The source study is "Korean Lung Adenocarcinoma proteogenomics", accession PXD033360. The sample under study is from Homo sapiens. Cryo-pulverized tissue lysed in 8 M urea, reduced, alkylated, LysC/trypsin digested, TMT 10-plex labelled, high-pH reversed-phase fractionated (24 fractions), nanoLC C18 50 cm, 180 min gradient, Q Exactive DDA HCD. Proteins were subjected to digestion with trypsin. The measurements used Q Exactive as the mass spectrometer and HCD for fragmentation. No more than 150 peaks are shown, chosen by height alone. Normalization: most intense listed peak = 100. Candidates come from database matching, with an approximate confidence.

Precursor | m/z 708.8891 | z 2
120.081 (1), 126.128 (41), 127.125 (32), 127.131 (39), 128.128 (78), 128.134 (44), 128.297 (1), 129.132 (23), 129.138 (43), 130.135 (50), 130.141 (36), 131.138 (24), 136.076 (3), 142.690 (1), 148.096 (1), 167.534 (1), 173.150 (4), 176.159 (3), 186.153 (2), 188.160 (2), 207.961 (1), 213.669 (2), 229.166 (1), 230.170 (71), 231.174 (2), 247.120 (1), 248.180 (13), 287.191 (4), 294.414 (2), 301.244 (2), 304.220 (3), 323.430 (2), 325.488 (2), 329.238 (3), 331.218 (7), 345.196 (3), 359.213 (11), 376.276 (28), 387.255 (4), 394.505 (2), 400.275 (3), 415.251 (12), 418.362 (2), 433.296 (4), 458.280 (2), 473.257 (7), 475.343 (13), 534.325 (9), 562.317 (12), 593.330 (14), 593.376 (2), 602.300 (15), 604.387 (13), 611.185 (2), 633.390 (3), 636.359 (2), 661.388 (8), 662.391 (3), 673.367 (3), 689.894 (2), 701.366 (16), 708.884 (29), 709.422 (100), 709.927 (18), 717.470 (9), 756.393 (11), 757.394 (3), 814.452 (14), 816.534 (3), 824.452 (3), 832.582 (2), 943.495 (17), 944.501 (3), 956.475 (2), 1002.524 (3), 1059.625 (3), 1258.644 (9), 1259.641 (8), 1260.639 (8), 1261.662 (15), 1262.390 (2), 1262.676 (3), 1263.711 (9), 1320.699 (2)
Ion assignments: 376.276: y1 +K(+229.16), 433.296: y2 +G, 593.330: y3 +C(+57.02), 756.393: y4 +Y, 1002.524: y6 +FV, 287.191: b1 +(+229.16)-G, 415.251: b2 +Q, 562.317: b3 +F, 661.388: b4 +V, 824.452: b5 +Y, 387.255: a2, 534.325: a3, 633.390: a4, 120.081: imm. F, 136.076: imm. Y, 230.170: cleaved tag, 126.128: reporter ion, 127.125: reporter ion, 127.131: reporter ion, 128.128: reporter ion, 128.134: reporter ion, 129.132: reporter ion, 129.138: reporter ion, 130.135: reporter ion, 130.141: reporter ion, 131.138: reporter ion, 231.174: cleaved tag M+1, 662.391: b4 M+1, 757.394: y4 M+1
Proposed sequence: (+229.16)-GQFVYC(+57.02)GK(+229.16)
How sure: very high
Formula: C59[13C]8H103N13[15N]2O16S
Explained intensity: 60%
Protein match: Large ribosomal subunit protein uL2 (RPL8, P62917)
Residues: 85-92
Observed mass: 1415.764 Da
Specificity: one end was not made by the enzyme
Order not fixed by the main ion series: none